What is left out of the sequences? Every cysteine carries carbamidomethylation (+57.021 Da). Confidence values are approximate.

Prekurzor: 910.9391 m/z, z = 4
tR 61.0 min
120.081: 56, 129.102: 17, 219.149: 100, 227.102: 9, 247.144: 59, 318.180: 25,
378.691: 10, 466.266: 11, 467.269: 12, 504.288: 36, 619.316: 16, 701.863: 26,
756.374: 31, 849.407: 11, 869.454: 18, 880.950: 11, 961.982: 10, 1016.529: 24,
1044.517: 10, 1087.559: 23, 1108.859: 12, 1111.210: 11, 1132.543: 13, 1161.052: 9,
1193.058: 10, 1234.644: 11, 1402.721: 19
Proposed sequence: FVAEGGPELEKVAM[Oxidation]EDYKDNPAFAFLHDKNSR, fairly high
Modifications: oxidation on M14 | Bond coverage: 12 of 31 | Residues the ladder does not order: F1-V2, E4-V12, A13-D16, Y17-N20, P21-A22, K29-R32
Peaks accounted for: 219.149 [a2], 247.144 [b2], 120.081 [immonium F], 504.288 [y4], 756.374 [y6], 701.863 [y12++], 318.180 [b3], 1016.529 [y8], 1087.559 [y9], 1402.721 [y12], 869.454 [y7], 619.316 [y5], 1234.644 [y10], 849.407 [y30++++], 378.691 [y6++], 1193.058 [y20++], 961.982 [y16++], 227.102 [internal PE], 1161.052 [y20-CH4SO++]

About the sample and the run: Sample origin: Homo sapiens. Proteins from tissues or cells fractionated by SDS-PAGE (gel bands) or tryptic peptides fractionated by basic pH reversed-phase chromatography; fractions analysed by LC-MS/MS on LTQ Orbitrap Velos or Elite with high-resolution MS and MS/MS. For digestion, trypsin was used. The fragments were produced by HCD.